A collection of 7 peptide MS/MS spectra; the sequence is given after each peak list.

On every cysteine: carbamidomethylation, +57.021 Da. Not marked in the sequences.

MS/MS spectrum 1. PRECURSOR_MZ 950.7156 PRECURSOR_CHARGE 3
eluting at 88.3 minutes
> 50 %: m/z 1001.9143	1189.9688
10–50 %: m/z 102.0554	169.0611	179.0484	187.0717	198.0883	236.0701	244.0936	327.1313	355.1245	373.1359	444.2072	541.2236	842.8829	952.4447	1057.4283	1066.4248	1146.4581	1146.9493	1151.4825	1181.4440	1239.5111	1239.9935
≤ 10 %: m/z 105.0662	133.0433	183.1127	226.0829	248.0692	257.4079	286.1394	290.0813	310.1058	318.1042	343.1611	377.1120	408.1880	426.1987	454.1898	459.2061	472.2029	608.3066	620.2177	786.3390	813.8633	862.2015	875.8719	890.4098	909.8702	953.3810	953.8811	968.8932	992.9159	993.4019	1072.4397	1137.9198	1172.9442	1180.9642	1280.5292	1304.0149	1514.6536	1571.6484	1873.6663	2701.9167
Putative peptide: EGGEVSCEPSSCGPHETCRPSGGSLGC
ID confidence: very high
Lower-ranked matches: -
Ion assignments: a1 102.0554 | imm C(cam) 133.0433 | b2-H2O 169.0611 | y1 179.0484 | b2 187.0717 | b3-H2O 226.0829 | y2 236.0701 | b3 244.0936 | internal SC 248.0692 | internal GEV 286.1394 | internal CE 290.0813 | internal GGEV 343.1611 | b4-H2O 355.1245 | b4 373.1359 | internal SCE 377.1120 | a5 444.2072 | b5-H2O 454.1898 | b5 472.2029 | b6-H2O 541.2236 | y15^2+ 786.3390 | y9 890.4098 | y17^2+ 909.8702 | y18^2+ 953.3810 | y19-H2O^2+ 992.9159 | y19-NH3^2+ 993.4019 | y19^2+ 1001.9143 | y20-H2O^2+ 1057.4283 | y20^2+ 1066.4248 | y21-NH3^2+ 1137.9198 | y21^2+ 1146.4581 | y11 1151.4825 | y22-H2O^2+ 1180.9642 | y22-NH3^2+ 1181.4440 | y22^2+ 1189.9688 | y23^2+ 1239.5111 | y12 1280.5292 | y24^2+ 1304.0149 | y14 1514.6536 | y15 1571.6484

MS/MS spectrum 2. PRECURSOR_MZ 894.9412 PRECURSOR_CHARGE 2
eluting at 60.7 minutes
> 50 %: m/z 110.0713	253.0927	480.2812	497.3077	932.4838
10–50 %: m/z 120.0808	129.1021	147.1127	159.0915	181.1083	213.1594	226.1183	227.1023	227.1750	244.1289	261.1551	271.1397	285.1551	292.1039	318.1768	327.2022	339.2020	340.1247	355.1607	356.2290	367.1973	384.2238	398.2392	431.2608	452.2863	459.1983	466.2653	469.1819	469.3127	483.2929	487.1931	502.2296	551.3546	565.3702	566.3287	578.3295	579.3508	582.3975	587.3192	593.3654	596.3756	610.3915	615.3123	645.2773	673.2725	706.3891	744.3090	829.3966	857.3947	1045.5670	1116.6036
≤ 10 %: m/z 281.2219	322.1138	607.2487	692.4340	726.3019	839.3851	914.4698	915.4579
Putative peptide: HDSFWALPEQFLGNK
ID confidence: very high
Lower-ranked matches: -
Ion assignments: imm H 110.0713 | imm F 120.0808 | y1-H2O 129.1021 | y1 147.1127 | imm W 159.0915 | internal PE 227.1023 | y2-NH3 244.1289 | b2 253.0927 | y2 261.1551 | internal LGN 285.1551 | y3 318.1768 | b3-H2O 322.1138 | b3 340.1247 | internal PEQ 355.1607 | y4 431.2608 | a4 459.1983 | b4-H2O 469.1819 | b4 487.1931 | internal PEQF 502.2296 | y5 578.3295 | internal PEQFL 615.3123 | a5 645.2773 | b5 673.2725 | y6 706.3891 | b6-H2O 726.3019 | b6 744.3090 | a7 829.3966 | b7-H2O 839.3851 | b7 857.3947 | y8-H2O 914.4698 | y8-NH3 915.4579 | y8 932.4838 | y9 1045.5670 | y10 1116.6036

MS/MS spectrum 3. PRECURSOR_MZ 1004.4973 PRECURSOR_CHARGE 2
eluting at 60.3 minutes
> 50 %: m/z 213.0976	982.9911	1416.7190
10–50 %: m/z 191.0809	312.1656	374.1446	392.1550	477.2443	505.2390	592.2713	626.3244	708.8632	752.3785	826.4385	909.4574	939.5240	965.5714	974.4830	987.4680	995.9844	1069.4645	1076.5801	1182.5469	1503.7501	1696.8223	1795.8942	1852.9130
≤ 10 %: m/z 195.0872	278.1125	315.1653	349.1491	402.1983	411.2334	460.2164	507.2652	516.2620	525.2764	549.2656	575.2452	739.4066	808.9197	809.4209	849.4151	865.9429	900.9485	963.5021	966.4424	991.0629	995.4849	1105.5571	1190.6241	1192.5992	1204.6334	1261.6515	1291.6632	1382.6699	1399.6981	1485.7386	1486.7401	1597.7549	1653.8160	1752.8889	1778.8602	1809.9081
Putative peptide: [+43.0058]-FSNISPENHISLTNVVGH
ID confidence: very high
Lower-ranked matches: -
Ion assignments: b1 191.0809 | y2-H2O 195.0872 | y2 213.0976 | b2 278.1125 | y3 312.1656 | internal SNI 315.1653 | b3-H2O 374.1446 | b3 392.1550 | internal SNIS 402.1983 | y4 411.2334 | a4 477.2443 | b4 505.2390 | y5 525.2764 | b5-NH3 575.2452 | b5 592.2713 | y6 626.3244 | y13^2+ 708.8632 | y7 739.4066 | y14^2+ 752.3785 | y15^2+ 808.9197 | y15^2+ M+1 809.4209 | y8 826.4385 | y16^2+ 865.9429 | y17-NH3^2+ 900.9485 | y17^2+ 909.4574 | y9 939.5240 | parent-H2O^2+ 995.4849 | parent-NH3^2+ 995.9844 | b9 1069.4645 | y10 1076.5801 | b10 1182.5469 | y11 1190.6241 | b12 1382.6699 | y13-NH3 1399.6981 | y13 1416.7190 | y14-H2O 1485.7386 | y14-H2O M+1 1486.7401 | y14 1503.7501 | b14 1597.7549 | b15 1696.8223 | b16-NH3 1778.8602 | b16 1795.8942 | b17 1852.9130

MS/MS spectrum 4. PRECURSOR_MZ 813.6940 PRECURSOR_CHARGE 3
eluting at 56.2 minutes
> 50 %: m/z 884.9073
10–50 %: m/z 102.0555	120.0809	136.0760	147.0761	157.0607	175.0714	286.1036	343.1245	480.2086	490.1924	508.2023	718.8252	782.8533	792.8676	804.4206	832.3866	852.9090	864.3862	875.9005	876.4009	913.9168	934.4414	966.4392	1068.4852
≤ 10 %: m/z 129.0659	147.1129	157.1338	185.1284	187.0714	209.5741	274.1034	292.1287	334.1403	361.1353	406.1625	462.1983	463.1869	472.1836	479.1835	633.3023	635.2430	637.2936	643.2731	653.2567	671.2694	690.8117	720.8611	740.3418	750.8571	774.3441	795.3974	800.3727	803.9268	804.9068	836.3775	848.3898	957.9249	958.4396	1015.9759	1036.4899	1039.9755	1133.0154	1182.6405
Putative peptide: SSEGFYPSPQHM[+15.9949]VQTNHYQVS
ID confidence: high
Lower-ranked matches: -
Ion assignments: imm E 102.0555 | imm F 120.0809 | imm Y 136.0760 | a2 147.0761 | b2-H2O 157.0607 | b2 175.0714 | internal EG 187.0714 | internal SEG 274.1034 | b3-H2O 286.1036 | internal YQ 292.1287 | internal EGF 334.1403 | b4-H2O 343.1245 | b4 361.1353 | y8-NH3^2+ 480.2086 | b5-H2O 490.1924 | b5 508.2023 | y5 633.3023 | a6 643.2731 | b6-H2O 653.2567 | b6 671.2694 | y13^2+ 792.8676 | y14^2+ 836.3775 | y7 848.3898 | y15-CH4SO^2+ 852.9090 | y15-H2O^2+ 875.9005 | y15-NH3^2+ 876.4009 | y15^2+ 884.9073 | y16-CH4SO^2+ 934.4414 | y16-NH3^2+ 957.9249 | y8-H2O 958.4396 | y16^2+ 966.4392 | y18-CH4SO^2+ 1036.4899 | y17^2+ 1039.9755 | y18^2+ 1068.4852 | y19^2+ 1133.0154

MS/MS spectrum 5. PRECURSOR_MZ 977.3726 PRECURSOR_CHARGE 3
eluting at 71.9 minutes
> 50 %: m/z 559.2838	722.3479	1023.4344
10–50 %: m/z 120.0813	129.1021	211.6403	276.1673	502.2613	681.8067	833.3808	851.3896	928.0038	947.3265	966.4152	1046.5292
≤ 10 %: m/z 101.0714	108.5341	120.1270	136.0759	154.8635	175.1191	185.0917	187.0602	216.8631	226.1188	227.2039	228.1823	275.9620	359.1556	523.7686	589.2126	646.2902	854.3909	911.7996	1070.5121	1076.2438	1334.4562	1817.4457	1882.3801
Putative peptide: KDDDGGEDDDANCNLICGDEYGPETR
ID confidence: high
Lower-ranked matches: -
Ion assignments: imm Y 136.0759 | y1 175.1191 | b2-H2O 226.1188 | y2 276.1673 | b3 359.1556 | y4 502.2613 | y5 559.2838 | y6 722.3479 | y7-H2O 833.3808 | y7 851.3896 | b9 947.3265 | y8 966.4152 | y9 1023.4344

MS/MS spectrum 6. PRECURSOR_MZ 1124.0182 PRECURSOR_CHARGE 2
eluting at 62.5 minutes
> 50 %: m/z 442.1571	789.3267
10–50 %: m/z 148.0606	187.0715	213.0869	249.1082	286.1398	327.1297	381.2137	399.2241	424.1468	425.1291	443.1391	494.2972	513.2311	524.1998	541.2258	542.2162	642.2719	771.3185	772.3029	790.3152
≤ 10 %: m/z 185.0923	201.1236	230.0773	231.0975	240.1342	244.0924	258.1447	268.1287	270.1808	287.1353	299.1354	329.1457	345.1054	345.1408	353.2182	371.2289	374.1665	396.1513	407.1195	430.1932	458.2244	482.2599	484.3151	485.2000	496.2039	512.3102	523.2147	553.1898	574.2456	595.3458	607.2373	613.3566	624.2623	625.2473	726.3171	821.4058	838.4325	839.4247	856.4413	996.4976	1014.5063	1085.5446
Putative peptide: EGVILTNESAASTGQPDNDVTE
ID confidence: very high
Lower-ranked matches: -
Ion assignments: y1 148.0606 | b2 187.0715 | y2-H2O 231.0975 | y2 249.1082 | a3 258.1447 | b3-H2O 268.1287 | internal GVI 270.1808 | b3 286.1398 | internal TGQ 287.1353 | internal PDN 327.1297 | internal NDV 329.1457 | internal DND 345.1054 | internal TNE 345.1408 | a4 371.2289 | internal STGQ 374.1665 | b4-H2O 381.2137 | b4 399.2241 | internal NDVT 430.1932 | internal PDND 442.1571 | internal LTNE 458.2244 | a5 484.3151 | b5-H2O 494.2972 | b5 512.3102 | internal PDNDV 541.2258 | b6-H2O 595.3458 | b6 613.3566 | internal PDNDVT 642.2719 | y7-H2O 771.3185 | y7-NH3 772.3029 | y7 789.3267 | b8-H2O 838.4325 | b8 856.4413 | b10-H2O 996.4976 | b10 1014.5063 | b11 1085.5446

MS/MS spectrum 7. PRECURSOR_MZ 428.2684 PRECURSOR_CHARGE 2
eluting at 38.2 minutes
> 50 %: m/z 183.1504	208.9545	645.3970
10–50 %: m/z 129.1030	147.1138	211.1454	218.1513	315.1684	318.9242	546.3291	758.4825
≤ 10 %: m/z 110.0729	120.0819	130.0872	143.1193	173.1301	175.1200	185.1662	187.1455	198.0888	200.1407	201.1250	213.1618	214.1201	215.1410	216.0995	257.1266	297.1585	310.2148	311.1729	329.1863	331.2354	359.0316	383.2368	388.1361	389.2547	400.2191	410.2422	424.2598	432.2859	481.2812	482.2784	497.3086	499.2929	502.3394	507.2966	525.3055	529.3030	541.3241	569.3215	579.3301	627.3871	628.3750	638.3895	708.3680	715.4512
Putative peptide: PIVNTLAK
ID confidence: very high
Lower-ranked matches: -
Ion assignments: y1-H2O 129.1030 | y1-NH3 130.0872 | y1 147.1138 | a2 183.1504 | internal IV-CO 185.1662 | internal TL-CO 187.1455 | internal NT-H2O 198.0888 | y2-H2O 200.1407 | y2-NH3 201.1250 | b2 211.1454 | internal IV 213.1618 | internal VN 214.1201 | internal TL 215.1410 | internal NT 216.0995 | y2 218.1513 | internal VNT-H2O 297.1585 | b3 310.2148 | internal NTL-H2O 311.1729 | internal VNT 315.1684 | internal NTL 329.1863 | y3 331.2354 | internal NTLA 400.2191 | b4 424.2598 | y4 432.2859 | a5 497.3086 | b5-H2O 507.2966 | b5 525.3055 | y5-NH3 529.3030 | y5 546.3291 | y6-H2O 627.3871 | y6-NH3 628.3750 | b6 638.3895 | y6 645.3970 | y7 758.4825

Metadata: Sample: Homo sapiens. Dissociation method: HCD.